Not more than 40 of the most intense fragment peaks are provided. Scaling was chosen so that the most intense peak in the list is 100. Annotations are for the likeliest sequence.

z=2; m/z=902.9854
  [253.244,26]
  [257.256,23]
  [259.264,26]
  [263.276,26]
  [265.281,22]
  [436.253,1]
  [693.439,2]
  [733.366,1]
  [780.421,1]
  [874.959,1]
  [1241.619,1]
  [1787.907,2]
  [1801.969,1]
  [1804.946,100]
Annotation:
| m/z | ion |
|---|---|
| 693.439 | y(3)+ +LEK(+304.21) |
| 1804.946 | parent+ |
Suggested sequence: (+304.21)-DAQDQYSLEK(+304.21)
Conf.: about even
Measured neutral mass: 1803.956 Da

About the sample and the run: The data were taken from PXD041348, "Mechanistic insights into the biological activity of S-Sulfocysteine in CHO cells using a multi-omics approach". The sample is from Cricetulus griseus. The sample: run type: fraction series; strain: CHO-K1 GS; material: cells; extract: tryptic peptides, high pH reversed-phase fraction; fraction: fraction 2. Digested with trypsin. Instrument of acquisition: timsTOF Pro.